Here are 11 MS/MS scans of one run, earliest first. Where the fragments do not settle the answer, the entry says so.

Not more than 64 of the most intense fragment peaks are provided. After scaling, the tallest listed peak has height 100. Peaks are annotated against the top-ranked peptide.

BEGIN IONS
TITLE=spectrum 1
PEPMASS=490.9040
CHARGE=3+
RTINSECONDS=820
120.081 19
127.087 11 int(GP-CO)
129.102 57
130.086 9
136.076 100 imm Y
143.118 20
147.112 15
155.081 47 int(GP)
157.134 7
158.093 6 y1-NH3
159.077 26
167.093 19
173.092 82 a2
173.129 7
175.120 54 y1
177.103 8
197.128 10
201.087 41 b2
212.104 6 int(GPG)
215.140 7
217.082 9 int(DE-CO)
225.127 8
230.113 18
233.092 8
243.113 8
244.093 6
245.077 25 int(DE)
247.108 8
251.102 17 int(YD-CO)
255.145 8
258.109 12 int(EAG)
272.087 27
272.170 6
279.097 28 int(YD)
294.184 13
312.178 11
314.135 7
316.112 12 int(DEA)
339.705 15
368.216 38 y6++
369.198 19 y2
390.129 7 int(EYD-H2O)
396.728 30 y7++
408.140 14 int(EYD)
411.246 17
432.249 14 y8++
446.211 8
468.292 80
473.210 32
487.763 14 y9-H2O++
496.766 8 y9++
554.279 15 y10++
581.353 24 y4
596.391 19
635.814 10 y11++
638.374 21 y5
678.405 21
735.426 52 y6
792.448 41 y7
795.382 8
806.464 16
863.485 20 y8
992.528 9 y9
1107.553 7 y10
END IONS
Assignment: AEYDEAGPGIVH(+57.02)R
Assignment confidence: 45%
Precursor neutral mass: 1469.690 Da

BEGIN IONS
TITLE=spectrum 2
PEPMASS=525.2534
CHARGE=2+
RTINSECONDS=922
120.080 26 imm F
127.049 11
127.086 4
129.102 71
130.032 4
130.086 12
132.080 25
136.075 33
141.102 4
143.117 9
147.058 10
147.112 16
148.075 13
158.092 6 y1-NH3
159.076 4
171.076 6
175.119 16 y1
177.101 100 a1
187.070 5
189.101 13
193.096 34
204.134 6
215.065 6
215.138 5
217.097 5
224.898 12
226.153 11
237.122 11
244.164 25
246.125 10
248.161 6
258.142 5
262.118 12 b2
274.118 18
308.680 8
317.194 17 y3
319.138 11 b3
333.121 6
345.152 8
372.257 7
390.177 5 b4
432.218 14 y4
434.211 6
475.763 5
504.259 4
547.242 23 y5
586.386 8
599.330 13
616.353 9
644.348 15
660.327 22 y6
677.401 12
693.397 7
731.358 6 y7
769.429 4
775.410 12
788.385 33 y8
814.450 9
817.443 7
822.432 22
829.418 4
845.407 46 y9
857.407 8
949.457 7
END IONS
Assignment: (+57.02)-FGGAIDDAAR
Assignment confidence: 85%
PTMs: carbamidomethylation on the N-terminus
Elemental formula: C44H68N14O16
Precursor neutral mass: 1048.492 Da

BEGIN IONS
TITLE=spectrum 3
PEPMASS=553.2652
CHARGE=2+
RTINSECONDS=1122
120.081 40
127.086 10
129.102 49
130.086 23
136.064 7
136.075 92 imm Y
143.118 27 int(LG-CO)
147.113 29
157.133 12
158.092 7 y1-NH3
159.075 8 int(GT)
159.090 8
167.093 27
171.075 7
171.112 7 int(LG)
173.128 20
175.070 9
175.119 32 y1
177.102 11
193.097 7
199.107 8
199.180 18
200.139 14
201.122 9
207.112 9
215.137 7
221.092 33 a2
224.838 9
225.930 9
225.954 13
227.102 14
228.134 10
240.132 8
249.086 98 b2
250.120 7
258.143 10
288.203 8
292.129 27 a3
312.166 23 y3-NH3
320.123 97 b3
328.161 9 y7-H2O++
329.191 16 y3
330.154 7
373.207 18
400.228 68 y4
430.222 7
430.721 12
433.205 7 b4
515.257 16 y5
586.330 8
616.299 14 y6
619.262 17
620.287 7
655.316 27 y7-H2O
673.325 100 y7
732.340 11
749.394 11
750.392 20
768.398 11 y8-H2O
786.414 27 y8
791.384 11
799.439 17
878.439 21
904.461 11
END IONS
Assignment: (+27.99)-GYALGTDAPGR
Assignment confidence: 90%
PTMs: formylation on the N-terminus
Elemental formula: C47H72N14O17
Precursor neutral mass: 1104.516 Da

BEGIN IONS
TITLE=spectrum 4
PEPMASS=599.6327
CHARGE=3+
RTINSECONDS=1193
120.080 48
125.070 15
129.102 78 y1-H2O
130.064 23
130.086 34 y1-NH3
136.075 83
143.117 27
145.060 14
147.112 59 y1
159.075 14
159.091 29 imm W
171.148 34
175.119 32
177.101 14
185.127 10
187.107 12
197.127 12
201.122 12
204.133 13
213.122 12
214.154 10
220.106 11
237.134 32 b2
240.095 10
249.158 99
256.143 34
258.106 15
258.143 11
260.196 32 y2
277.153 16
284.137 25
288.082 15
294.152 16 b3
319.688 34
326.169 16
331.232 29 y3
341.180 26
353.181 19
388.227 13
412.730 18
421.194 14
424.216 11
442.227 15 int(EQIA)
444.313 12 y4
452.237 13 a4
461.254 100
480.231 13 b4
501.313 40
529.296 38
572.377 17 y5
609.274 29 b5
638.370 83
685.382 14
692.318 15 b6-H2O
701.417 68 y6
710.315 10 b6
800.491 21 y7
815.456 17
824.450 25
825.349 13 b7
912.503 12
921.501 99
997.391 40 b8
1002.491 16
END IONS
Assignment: VHGWETDD(+57.02)VEQIAIK
Assignment confidence: 70%
Alternative assignments: VHGWETD(+57.02)DVEQIAIK (prob. 5%)
Precursor neutral mass: 1795.876 Da

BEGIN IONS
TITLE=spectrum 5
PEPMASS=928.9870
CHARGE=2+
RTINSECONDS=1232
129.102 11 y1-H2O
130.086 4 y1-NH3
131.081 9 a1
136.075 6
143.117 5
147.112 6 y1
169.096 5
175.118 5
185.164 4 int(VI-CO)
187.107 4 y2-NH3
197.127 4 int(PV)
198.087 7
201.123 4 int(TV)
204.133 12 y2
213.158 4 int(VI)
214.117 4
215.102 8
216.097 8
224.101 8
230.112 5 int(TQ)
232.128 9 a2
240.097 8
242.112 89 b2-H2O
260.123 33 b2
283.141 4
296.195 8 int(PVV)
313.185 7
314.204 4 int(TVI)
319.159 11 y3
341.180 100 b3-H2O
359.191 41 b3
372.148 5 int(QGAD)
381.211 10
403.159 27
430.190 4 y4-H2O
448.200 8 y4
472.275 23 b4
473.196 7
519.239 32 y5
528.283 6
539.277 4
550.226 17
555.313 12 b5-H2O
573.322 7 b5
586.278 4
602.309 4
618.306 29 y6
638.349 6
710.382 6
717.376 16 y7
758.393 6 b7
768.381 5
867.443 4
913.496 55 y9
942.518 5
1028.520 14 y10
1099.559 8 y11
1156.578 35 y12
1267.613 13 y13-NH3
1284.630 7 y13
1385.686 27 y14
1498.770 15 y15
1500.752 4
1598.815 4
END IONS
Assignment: (+57.02)-TTVITQGADPVVVAEDGK
Assignment confidence: 75%
Precursor neutral mass: 1855.959 Da

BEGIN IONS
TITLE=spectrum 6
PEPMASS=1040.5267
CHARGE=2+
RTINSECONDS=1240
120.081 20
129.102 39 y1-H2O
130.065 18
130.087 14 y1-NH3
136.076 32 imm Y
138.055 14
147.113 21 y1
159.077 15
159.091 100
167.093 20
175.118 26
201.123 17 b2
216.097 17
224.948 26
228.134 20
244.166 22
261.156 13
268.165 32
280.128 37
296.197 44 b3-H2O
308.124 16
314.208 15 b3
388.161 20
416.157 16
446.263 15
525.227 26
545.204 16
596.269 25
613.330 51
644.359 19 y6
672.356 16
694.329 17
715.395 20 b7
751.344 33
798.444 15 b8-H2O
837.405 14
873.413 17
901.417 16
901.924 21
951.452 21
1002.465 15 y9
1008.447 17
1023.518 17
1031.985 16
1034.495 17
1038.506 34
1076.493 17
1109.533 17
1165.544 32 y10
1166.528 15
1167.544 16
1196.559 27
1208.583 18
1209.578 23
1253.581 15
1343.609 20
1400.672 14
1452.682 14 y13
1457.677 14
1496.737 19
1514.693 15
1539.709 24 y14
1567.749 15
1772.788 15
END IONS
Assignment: VTIVQSSTVYNDT(+27.99)PATIDK
Assignment confidence: 30%
Alternative assignments: VTIVQSSTVYNDT(+27.99)PATLDK (prob. 30%); VTIVQSSTVYNDTPAT(+27.99)IDK (prob. 25%)
Precursor neutral mass: 2079.039 Da

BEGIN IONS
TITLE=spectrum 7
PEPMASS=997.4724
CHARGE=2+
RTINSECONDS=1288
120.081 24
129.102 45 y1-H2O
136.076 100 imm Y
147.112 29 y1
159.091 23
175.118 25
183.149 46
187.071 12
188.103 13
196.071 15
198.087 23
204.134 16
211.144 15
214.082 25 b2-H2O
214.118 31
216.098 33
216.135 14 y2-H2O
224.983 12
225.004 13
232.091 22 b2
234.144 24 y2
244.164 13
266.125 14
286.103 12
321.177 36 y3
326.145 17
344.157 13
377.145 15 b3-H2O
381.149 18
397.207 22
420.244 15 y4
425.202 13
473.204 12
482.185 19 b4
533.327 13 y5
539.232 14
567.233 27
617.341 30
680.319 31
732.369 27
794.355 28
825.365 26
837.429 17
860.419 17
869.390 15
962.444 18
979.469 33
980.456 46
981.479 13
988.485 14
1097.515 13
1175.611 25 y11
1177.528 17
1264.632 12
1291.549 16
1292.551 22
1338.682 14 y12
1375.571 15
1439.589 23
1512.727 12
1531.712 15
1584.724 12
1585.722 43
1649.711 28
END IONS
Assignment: (+57.02)-SSYSSSYSNNVDLLVSSK
Assignment confidence: 70%
Precursor neutral mass: 1992.930 Da

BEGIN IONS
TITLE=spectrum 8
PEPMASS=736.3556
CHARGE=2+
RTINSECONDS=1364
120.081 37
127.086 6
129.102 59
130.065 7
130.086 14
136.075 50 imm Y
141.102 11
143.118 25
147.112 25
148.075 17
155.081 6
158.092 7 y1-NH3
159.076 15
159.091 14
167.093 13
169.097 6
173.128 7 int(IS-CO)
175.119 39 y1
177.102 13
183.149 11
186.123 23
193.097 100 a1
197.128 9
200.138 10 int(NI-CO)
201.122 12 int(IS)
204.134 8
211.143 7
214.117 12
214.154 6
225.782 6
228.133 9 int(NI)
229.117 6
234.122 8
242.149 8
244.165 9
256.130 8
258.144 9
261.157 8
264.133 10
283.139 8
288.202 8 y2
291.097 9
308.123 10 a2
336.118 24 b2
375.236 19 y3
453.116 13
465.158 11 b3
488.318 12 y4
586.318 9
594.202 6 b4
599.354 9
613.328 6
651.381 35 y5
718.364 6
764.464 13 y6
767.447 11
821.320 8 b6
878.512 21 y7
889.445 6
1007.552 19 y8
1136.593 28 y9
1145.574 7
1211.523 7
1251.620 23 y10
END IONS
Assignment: (+57.02)-YDEENIYISIR
Assignment confidence: 85%
PTMs: carbamidomethylation on the N-terminus
Elemental formula: C65H98N16O23
Precursor neutral mass: 1470.697 Da

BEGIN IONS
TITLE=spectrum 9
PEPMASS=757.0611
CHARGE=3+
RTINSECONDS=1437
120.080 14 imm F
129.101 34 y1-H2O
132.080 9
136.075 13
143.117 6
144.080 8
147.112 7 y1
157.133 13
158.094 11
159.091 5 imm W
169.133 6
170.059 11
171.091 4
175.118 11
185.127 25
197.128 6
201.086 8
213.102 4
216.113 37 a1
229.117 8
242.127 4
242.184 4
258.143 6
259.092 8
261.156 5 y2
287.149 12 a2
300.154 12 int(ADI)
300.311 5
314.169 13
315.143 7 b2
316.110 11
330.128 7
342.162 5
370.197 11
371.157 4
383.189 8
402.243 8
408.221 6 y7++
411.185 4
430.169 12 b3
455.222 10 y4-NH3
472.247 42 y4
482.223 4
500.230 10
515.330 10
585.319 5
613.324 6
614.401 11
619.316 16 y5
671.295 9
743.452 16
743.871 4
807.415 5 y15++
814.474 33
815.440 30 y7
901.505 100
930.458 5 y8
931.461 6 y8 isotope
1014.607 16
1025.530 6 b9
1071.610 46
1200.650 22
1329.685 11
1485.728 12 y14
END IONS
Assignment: (+57.02)-WADIIKPGSVNTDPVFPNNK
Assignment confidence: 65%
Precursor neutral mass: 2268.161 Da

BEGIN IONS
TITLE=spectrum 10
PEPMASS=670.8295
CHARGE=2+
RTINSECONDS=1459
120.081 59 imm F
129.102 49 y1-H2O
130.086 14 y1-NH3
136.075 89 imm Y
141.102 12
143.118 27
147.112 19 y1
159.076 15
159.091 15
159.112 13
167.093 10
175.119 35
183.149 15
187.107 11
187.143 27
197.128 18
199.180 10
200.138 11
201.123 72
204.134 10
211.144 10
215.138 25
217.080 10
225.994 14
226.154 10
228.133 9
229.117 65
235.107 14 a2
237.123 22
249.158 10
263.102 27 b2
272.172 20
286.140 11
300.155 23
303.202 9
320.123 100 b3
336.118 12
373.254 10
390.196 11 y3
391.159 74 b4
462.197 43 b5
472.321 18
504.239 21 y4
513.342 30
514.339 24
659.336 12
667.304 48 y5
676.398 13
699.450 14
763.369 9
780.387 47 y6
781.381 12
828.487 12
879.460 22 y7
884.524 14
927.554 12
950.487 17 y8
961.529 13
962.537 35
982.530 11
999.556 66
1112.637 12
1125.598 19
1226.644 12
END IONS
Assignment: (+27.99)-SFGAAVIYNNEK
Assignment confidence: 90%
PTMs: formylation on the N-terminus
Elemental formula: C60H89N15O20
Precursor neutral mass: 1339.644 Da

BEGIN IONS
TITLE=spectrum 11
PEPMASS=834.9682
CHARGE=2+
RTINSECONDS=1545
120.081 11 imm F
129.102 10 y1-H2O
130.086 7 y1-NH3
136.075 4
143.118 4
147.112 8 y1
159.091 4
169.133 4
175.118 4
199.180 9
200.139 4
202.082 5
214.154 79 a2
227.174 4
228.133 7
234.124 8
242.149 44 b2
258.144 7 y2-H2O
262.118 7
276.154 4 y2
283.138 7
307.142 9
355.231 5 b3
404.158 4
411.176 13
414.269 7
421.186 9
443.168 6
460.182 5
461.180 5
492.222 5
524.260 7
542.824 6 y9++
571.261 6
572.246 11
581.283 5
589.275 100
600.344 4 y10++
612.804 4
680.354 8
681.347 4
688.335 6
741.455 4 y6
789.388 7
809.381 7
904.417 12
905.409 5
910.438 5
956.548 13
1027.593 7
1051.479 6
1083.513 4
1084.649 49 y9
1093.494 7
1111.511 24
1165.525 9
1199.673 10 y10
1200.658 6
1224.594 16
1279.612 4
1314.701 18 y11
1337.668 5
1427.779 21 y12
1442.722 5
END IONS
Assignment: (+57.02)-ALLDDPVFRPLVEK
Assignment confidence: 65%
Precursor neutral mass: 1667.922 Da

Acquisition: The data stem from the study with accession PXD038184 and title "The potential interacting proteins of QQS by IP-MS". Sample organism: Arabidopsis thaliana. Experimental condition: material: anthers; time: flower stage 12-15; extract: immunoprecipitate. The digestion used trypsin. Instrument: LTQ, HCD.